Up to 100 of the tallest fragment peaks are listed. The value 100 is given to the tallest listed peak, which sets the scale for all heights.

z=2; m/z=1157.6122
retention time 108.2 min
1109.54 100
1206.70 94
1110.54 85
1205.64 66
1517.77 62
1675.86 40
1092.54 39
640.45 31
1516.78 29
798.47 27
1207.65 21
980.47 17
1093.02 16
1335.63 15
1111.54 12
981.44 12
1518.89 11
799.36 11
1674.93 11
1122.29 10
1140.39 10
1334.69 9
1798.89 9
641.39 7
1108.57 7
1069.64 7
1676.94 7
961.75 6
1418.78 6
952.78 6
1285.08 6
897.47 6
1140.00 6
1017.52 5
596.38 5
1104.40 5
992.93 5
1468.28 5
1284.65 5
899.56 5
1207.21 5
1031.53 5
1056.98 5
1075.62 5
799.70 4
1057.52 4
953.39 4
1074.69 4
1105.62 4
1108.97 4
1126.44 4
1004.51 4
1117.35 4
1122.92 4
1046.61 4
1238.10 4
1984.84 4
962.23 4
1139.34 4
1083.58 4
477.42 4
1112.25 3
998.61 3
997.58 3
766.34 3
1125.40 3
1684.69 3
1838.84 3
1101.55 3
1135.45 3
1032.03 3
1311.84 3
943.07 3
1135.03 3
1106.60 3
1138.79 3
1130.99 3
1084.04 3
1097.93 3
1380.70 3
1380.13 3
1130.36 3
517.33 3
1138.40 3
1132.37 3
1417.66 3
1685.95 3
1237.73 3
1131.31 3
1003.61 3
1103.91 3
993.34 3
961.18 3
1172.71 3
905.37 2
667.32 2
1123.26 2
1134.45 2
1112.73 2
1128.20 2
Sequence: [TMTpro]-TAYPGWEPPNVPALWQAI
Probability correct: 0.99
Mods: a TMTpro tag on the N-terminus; Chemical formula: C105[13C]7H161N23[15N]2O28; Error: -0.9 ppm; Explained intensity: 51%; Bonds covered: 8 of 17; From protein: Bifunctional protein (KY5_1314c, A0A291Q3Z8); Position in protein: 1046-1063; Taxon: Streptomyces formicae; Measured neutral mass: 2313.210 Da; Specificity: one end was not made by the enzyme
Fragment annotation: 477.42 = b2 | 517.33 = y4 | 640.45 = b3 | 641.39 = b3 M+1 | 766.34 = a5 | 798.47 = y7 | 799.36 = y7 M+1 | 897.47 = y8 | 980.47 = b6 | 981.44 = b6 M+1 | 1108.57 = y10 | 1109.54 = b7 | 1110.54 = b7 M+1 | 1205.64 = y11 | 1206.70 = b8 | 1334.69 = y12 | 1417.66 = b10 | 1516.78 = b11 | 1674.93 = y15

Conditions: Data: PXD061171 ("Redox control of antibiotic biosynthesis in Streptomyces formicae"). Organism(s): Streptomyces formicae. Enzyme used for proteolysis: trypsin. Peptides were fragmented with CID and the spectra were recorded on Orbitrap Eclipse. Fragment masses are of low resolution, good to about 0.5 m/z.